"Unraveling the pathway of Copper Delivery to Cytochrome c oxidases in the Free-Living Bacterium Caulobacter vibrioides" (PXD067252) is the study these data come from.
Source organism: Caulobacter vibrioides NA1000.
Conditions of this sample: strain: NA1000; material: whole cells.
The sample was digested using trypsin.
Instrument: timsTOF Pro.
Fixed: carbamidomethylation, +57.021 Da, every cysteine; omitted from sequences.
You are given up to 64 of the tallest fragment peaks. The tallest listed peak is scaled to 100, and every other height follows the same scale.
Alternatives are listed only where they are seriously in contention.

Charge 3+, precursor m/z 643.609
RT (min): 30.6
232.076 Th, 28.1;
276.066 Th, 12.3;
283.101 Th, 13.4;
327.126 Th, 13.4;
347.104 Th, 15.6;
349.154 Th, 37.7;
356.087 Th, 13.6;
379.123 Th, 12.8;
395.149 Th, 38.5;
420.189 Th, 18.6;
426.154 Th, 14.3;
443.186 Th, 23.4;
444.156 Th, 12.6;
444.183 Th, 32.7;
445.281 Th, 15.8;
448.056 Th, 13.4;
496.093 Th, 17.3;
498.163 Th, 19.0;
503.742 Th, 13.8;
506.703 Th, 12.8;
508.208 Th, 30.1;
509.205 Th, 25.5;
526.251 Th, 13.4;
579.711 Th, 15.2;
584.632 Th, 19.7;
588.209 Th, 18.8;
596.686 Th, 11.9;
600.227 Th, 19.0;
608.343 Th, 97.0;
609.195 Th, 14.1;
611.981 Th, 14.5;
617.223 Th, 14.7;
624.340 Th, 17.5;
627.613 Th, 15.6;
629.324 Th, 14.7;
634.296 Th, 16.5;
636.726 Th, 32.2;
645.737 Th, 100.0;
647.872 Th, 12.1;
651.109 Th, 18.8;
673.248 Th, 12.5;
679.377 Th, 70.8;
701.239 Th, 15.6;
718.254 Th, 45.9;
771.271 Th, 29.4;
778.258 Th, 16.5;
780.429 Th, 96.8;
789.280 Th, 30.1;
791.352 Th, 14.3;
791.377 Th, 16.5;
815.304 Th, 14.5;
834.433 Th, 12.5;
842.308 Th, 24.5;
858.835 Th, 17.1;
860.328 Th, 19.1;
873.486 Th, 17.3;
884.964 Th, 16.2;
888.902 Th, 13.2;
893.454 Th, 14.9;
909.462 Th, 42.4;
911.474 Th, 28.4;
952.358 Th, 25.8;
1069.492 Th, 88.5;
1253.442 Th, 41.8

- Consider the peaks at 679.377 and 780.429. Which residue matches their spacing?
  The peaks are 101.052 apart, matching threonine (T) with residue mass 101.048.

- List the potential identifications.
  QGDAACDAACETAYNALK, 0.99

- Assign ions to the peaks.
  608.34 is y5, 780.43 is y7, 1069.49 is y9, 679.38 is y6, 718.25 is b7, 909.46 is y8, 349.15 is internal AYN, 789.28 is b8, 771.27 is b8-H2O, 842.31 is b9-H2O, 443.19 is b5, 860.33 is b9, 420.19 is internal AYNA, 445.28 is y4, 347.10 is internal ACD, 426.15 is b5-NH3, 283.10 is b3-H2O, 526.25 is y9-H2O++